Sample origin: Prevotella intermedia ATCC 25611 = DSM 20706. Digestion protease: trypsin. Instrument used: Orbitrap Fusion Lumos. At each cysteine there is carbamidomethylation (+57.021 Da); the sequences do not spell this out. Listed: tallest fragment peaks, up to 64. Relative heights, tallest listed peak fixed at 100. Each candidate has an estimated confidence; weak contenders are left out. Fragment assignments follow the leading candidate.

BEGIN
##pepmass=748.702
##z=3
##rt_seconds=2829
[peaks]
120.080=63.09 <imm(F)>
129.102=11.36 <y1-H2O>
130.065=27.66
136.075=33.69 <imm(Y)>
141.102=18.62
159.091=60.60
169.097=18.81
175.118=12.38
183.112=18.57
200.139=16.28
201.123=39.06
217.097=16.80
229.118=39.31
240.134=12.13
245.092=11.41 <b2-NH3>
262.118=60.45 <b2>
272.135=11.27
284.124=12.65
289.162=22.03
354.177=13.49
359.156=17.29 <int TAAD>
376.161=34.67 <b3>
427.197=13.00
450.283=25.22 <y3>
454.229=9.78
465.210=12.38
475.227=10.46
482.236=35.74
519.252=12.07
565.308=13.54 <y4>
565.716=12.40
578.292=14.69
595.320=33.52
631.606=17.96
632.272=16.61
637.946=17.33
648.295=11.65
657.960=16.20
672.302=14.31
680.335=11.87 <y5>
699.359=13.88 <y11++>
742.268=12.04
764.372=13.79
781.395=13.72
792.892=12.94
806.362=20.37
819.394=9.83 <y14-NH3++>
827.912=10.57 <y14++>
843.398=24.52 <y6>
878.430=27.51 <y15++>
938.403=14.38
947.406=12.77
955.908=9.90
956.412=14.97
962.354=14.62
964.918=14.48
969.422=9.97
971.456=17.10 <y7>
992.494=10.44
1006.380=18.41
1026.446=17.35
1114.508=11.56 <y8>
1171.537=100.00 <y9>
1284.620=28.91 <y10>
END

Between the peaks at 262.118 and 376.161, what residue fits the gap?
The gap equals 114.043 and corresponds to asparagine (N), which has a residue mass of 114.043.

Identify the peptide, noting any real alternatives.
FNNITAADLLGE(me)QYDDFRK (90%)

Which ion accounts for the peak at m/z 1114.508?
Ion: y8. m/z: 1114.508. Corresponds to the last 8 residues (EQYDDFRK), charge 1+.

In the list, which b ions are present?
b2 and b3.

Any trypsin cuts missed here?
1, after R18.

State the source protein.
Signal peptidase I (CTI18_03305, A0A0S3UKA9), residues 292 to 310; it is shared, with other genes numbering 9.